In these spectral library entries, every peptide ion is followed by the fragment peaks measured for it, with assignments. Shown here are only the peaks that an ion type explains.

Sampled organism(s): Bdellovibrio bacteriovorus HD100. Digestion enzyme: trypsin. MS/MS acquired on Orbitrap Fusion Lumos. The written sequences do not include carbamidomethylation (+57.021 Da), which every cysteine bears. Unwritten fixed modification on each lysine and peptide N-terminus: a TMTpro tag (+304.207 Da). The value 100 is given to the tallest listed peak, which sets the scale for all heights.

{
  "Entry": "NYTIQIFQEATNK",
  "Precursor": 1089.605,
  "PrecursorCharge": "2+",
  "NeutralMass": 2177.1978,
  "ions": {"305.215": [41, "whole tag"],"419.257": [32, "b1"],"451.320": [46, "y1"],"565.363": [20, "y2"],"582.319": [39, "b2"],"666.410": [44, "y3"],"683.369": [46, "b3"],"737.446": [46, "y4"],"768.460": [19, "a4"],"796.454": [51, "b4"],"924.512": [100, "b5"],"994.543": [24, "y6"],"1037.596": [56, "b6"],"1081.089": [31, "p-17^2+"],"1141.620": [53, "y7"],"1184.651": [22, "b7"],"1254.688": [29, "y8"],"1312.735": [18, "b8"],"1382.758": [28, "y9"],"1441.762": [21, "b9"]}
}
Conf.: very high

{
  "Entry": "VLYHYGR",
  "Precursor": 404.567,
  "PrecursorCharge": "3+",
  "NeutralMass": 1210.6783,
  "ions": {"110.071": [41, "immonium H"],"136.076": [43, "immonium Y"],"175.119": [12, "y1"],"215.114": [5, "y2-17"],"232.140": [8, "y2"],"266.635": [23, "y4^2+"],"273.134": [6, "int. YH-28"],"301.129": [17, "int. YH"],"305.214": [51, "whole tag"],"348.166": [5, "y5^2+"],"376.288": [100, "a1"],"378.176": [7, "y3-17"],"395.203": [68, "y3"],"414.212": [3, "int. LYH"],"464.193": [2, "int. YHY"],"489.372": [5, "a2"],"515.234": [6, "y4-17"],"517.367": [61, "b2"],"532.262": [46, "y4"],"652.434": [8, "a3"],"678.297": [2, "y5-17"],"680.430": [21, "b3"],"695.326": [24, "y5"],"808.408": [21, "y6"]}
}
Conf.: very high

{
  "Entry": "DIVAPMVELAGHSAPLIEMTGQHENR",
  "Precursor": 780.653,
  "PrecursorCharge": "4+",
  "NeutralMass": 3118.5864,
  "ions": {"110.071": [10, "immonium H"],"229.100": [7, "int. PM"],"278.136": [5, "y4^2+"],"289.161": [11, "y2"],"305.214": [5, "whole tag"],"328.168": [9, "int. PMV"],"353.156": [8, "int. AGHS"],"370.674": [5, "y6^2+"],"418.204": [10, "y3"],"420.242": [16, "b1"],"421.198": [11, "y7^2+"],"457.210": [13, "int. PMVE"],"486.718": [7, "y8^2+"],"533.326": [31, "b2"],"555.262": [19, "y4"],"632.394": [45, "b3"],"683.321": [8, "y5"],"703.431": [100, "b4"],"712.850": [9, "y12^2+"],"740.341": [39, "y6"],"769.421": [7, "b12^2+"],"803.933": [8, "b13-18^2+"],"812.937": [17, "b13^2+"],"839.450": [26, "b14-18^2+"],"841.389": [39, "y7"],"848.455": [35, "b14^2+"],"931.523": [22, "b6"],"953.524": [31, "b16^2+"],"972.427": [26, "y8"],"1010.067": [10, "b17^2+"],"1030.591": [5, "b7"],"1045.510": [4, "y19^2+"],"1074.586": [11, "b18^2+"],"1083.459": [5, "y9-18"],"1101.470": [32, "y9"],"1159.635": [10, "b8"],"1209.088": [4, "y22^2+"],"1214.556": [10, "y10"],"1327.645": [4, "y11"],"1343.747": [5, "b10"],"1400.779": [6, "b11"],"1424.691": [31, "y12"],"1495.730": [8, "y13"],"1582.758": [7, "y14"]}
}
Conf.: very high

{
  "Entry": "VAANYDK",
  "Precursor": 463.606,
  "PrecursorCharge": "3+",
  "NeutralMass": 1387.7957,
  "ions": {"136.076": [66, "immonium Y"],"305.214": [33, "whole tag"],"376.288": [15, "a1"],"404.283": [50, "b1"],"451.320": [86, "y1"],"475.320": [100, "b2"],"518.364": [5, "a3"],"546.357": [45, "b3"],"548.334": [5, "y2-18"],"566.348": [65, "y2"],"632.407": [6, "a4"],"660.401": [50, "b4"],"729.409": [10, "y3"]}
}
Conf.: very high

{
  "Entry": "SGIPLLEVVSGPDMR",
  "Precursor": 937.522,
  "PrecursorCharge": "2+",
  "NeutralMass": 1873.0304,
  "ions": {"305.215": [11, "whole tag"],"306.159": [78, "y2"],"392.248": [17, "b1"],"449.268": [43, "b2"],"453.272": [7, "int. PLLE"],"501.213": [5, "y4-17"],"534.357": [46, "a3"],"552.340": [5, "int. PLLEV"],"558.237": [8, "y5-17"],"562.352": [100, "b3"],"575.259": [9, "y5"],"662.291": [13, "y6"],"761.360": [12, "y7"],"772.490": [15, "b5"],"860.431": [18, "y8"],"885.572": [7, "b6"],"928.522": [9, "p-18^2+"],"989.475": [9, "y9"],"1014.621": [10, "b7"],"1102.543": [8, "y10"],"1113.682": [10, "b8"],"1212.751": [12, "b9"],"1215.649": [6, "y11"],"1299.797": [6, "b10"],"1312.692": [95, "y12"],"1407.745": [7, "y13-18"],"1425.783": [7, "y13"],"1482.805": [14, "y14"],"1568.905": [7, "b13"]}
}
Conf.: very high